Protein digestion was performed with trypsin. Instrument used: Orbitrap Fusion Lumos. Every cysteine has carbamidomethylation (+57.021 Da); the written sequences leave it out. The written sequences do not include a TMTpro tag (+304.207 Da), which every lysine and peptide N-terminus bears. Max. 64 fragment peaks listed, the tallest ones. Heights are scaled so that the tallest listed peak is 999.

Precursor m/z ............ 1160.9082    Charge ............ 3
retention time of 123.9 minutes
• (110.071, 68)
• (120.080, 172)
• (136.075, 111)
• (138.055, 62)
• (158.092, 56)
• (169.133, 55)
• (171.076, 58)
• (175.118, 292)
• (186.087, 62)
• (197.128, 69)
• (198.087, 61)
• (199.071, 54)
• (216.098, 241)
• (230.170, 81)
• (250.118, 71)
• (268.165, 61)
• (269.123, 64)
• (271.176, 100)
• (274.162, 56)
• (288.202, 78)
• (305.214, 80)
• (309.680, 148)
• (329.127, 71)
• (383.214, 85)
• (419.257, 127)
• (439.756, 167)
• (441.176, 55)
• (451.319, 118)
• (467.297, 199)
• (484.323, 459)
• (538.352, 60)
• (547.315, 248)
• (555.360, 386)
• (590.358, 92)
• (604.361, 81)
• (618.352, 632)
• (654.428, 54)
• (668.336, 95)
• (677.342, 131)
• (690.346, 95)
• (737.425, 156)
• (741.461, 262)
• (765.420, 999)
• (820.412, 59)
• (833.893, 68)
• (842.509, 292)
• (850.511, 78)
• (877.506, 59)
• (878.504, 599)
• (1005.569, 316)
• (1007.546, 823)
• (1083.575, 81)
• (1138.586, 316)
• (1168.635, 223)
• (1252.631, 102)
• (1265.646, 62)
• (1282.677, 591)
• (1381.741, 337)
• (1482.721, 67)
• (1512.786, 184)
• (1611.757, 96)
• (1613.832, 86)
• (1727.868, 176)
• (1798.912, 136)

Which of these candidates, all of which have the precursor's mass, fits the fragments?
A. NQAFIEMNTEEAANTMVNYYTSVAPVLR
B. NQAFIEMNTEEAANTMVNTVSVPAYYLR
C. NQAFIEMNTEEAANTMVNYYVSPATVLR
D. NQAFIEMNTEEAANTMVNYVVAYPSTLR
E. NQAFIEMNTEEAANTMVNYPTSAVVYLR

A
The b and y ion matches total 25 for A, 19 for B, 21 for C, 20 for D and 20 for E.

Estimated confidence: very high, 99%
Matched peaks:
- y(1) +R, 175.118
- y(2) +L, 288.202
- y(4) +PV, 484.323
- y(5) +A, 555.360
- y(6) +V, 654.428
- y(7) +S, 741.461
- y(8) +T, 842.509
- y(9) +Y, 1005.569
- y(10) +Y, 1168.635
- y(11) +N, 1282.677
- y(12) +V, 1381.741
- y(13) +M, 1512.786
- y(14) +T, 1613.832
- y(15) +N, 1727.868
- y(16) +A, 1798.912
- b(1) +N, 419.257
- b(2) +Q, 547.315
- b(3) +A, 618.352
- b(4) +F, 765.420
- b(5) +I, 878.504
- b(6) +E, 1007.546
- b(7) +M, 1138.586
- b(8) +N, 1252.631
- b(10) +TE, 1482.721
- b(11) +E, 1611.757
- y(1)-NH3, 158.092
- y(2)-NH3, 271.176
- y(4)-NH3, 467.297
- y(11)-NH3, 1265.646
- a(3), 590.358
- a(4), 737.425
- a(5), 850.511
- int PV-CO, 169.133
- int AN, 186.087
- int PV, 197.128
- int NT-H2O, 198.087
- int NT, 216.098
- int VAP, 268.165
- int NYY, 441.176
- imm F, 120.080
- imm Y, 136.075
- whole tag, 305.214